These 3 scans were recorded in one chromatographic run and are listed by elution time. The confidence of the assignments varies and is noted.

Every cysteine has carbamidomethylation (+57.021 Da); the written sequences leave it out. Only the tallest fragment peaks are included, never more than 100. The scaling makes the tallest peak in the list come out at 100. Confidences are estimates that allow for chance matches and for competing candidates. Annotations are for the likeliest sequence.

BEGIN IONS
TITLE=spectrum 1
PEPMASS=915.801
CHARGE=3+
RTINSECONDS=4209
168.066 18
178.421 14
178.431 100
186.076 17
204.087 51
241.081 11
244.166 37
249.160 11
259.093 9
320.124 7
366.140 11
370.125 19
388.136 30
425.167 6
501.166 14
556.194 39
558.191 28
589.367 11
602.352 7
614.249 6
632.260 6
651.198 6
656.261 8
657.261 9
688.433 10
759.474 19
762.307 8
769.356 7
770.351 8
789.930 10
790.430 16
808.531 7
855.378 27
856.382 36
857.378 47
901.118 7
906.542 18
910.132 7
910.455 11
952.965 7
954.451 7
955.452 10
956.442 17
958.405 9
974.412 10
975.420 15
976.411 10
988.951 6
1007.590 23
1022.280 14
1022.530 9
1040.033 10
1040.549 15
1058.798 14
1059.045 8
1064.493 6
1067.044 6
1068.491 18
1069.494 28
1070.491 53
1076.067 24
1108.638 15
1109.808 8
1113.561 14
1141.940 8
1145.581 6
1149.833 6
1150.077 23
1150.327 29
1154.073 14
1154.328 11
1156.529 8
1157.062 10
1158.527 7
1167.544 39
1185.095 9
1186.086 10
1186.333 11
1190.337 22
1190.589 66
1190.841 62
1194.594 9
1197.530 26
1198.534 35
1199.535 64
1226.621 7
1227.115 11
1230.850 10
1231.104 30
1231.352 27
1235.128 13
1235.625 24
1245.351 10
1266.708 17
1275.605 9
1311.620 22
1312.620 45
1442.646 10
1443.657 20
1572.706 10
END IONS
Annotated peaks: y5 (589.367), y6 (688.433), y7 (759.474), y8 (906.542), y9 (1007.590), y10 (1108.638), y12 (1266.708), y15^2 (789.930), y22^2 (1235.128), b9 (1167.544), y20-17^2 (1067.044), y22-17^2 (1226.621), a2 (249.160), precursor-17^3 (910.132), y15^2 iso1 (790.430), y22-17^2 iso1 (1227.115), y22^2 iso1 (1235.625)
Peptide call: YLTW(+31.99)ASRQEPSQGTTTFAVTSILR
ID confidence: 35%
Runners-up: another sequence or form, probability 65%

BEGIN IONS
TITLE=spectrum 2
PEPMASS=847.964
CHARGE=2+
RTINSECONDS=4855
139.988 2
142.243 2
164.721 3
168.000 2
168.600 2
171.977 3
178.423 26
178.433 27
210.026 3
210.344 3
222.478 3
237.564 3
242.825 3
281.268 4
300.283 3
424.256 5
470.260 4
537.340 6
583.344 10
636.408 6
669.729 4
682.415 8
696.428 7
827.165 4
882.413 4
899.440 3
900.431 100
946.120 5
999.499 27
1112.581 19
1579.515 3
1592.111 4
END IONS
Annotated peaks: y8 (900.431), y9 (999.499), y10 (1112.581), b5 (470.260), b6 (583.344), b7 (696.428), y8-18 (882.413)
Peptide call: GIIS(+27.99)ALLVPPETEEAK
ID confidence: 20%
Runners-up: (+27.99)-GIISALLVPPETEEAK, probability 20%; another sequence or form, probability 60%
The fragments leave the site open.

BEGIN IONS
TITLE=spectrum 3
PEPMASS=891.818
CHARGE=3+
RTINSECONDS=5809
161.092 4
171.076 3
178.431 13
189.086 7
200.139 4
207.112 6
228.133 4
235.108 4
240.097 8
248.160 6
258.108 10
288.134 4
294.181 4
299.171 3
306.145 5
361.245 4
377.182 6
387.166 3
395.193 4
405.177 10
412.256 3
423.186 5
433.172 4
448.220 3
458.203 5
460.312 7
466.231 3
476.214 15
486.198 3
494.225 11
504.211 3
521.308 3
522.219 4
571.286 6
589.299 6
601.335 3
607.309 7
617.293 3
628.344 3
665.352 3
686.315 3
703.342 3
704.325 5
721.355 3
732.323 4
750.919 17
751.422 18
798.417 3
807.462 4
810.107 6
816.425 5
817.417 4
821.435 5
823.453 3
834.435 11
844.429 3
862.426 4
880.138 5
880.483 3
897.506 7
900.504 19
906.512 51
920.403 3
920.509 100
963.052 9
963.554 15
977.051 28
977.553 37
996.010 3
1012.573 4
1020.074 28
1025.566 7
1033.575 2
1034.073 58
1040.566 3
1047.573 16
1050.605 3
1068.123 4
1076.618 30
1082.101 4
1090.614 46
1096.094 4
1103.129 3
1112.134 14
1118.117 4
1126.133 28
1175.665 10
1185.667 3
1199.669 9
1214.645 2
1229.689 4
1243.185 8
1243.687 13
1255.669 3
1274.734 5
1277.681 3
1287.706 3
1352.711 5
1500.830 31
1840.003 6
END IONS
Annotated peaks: y2 (248.160), y3 (361.245), y4 (460.312), y8 (900.504), y9 (1047.573), y10 (1175.665), y11 (1274.734), y13 (1500.830), y13^2 (750.919), y14^2 (807.462), y16 (1840.003), y16^2 (920.509), y17^2 (977.051), y18^2 (1034.073), y19^2 (1090.614), y20^2 (1126.133), y21^2 (1199.669), y22^2 (1243.185), b2 (189.086), b4 (423.186), b5 (494.225), b6 (607.309), b7 (721.355), b8 (834.435), y18-17^2 (1025.566), y19-17^2 (1082.101), b2-18 (171.076), b3-18 (258.108), b4-18 (405.177), b5-18 (476.214), b6-18 (589.299), b7-18 (703.342), b7-17 (704.325), b8-18 (816.425), b8-17 (817.417), a2 (161.092), a4 (395.193), a5 (466.231), int. LN-28 (200.139), int. SF-28 (207.112), int. LN (228.133), int. SF (235.108), int. SFA-18 (288.134), int. ALN (299.171), int. SFA (306.145), int. ALNL (412.256), int. PEVKF (601.335), int. PT(+27.99)LPEV (665.352), y13^2 iso1 (751.422), y17^2 iso1 (977.553), y22^2 iso1 (1243.687)
Peptide call: TSSFALNLPT(+27.99)LPEVKFPEVDVLTK
ID confidence: 85%
Runners-up: another sequence or form, probability 15%

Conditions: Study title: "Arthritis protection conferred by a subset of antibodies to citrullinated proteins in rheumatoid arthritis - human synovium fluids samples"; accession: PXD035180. The specimen is from Homo sapiens. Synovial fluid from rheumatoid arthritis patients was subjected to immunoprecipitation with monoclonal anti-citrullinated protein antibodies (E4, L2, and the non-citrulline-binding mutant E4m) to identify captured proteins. Conditions of this sample: material: synovial fluid, immunoprecipitated; clinical group: rheumatoid arthritis. Proteins were digested with trypsin. Mass spectrometer: Orbitrap Fusion Lumos. Fragmentation method: HCD.